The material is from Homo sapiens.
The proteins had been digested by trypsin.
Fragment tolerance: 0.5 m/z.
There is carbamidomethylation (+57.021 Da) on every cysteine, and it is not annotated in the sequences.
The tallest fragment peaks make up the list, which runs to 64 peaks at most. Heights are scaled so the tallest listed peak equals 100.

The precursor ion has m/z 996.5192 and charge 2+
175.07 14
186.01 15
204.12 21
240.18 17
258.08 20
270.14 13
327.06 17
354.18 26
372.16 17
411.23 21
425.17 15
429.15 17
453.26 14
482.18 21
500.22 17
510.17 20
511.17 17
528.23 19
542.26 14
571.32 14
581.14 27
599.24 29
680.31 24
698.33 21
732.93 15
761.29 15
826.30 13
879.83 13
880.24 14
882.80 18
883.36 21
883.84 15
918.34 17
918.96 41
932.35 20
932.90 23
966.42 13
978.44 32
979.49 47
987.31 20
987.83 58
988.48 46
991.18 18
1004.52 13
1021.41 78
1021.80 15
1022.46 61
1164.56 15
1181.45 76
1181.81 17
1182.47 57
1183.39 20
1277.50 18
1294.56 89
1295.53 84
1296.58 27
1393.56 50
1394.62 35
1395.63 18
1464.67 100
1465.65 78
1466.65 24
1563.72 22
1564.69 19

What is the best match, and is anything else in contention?
GVAGGSVAVLCPYNRKESK
Estimated probability: 99%

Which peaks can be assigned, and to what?
- 411.23: b6-18
- 429.15: b6
- 500.22: a7
- 510.17: b7-18
- 528.23: b7
- 571.32: a8
- 581.14: b8-18
- 599.24: b8
- 680.31: b9-18
- 698.33: b9
- 732.93: y12^2+
- 761.29: y6
- 826.30: y14^2+
- 879.83: b17^2+
- 883.36: y16^2+
- 918.96: y17^2+
- 987.83: parent-18^2+
- 988.48: parent-17^2+
- 1004.52: y8-17
- 1021.41: y8
- 1181.45: y9
- 1277.50: y10-17
- 1294.56: y10
- 1295.53: y10 13C
- 1393.56: y11
- 1394.62: y11 13C
- 1464.67: y12
- 1465.65: y12 13C
- 1563.72: y13
- 1564.69: y13 13C

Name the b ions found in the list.
b6, b7, b8, b9 and b17.

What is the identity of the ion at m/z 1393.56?
m/z 1393.56 = y11; the last 11 residues (VLCPYNRKESK), charge 1+.

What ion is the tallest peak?
m/z 1464.67 = y12; the last 12 residues (AVLCPYNRKESK), charge 1+.

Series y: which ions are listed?
y6, y8, y9, y10, y11, y12, y13, y14, y16 and y17.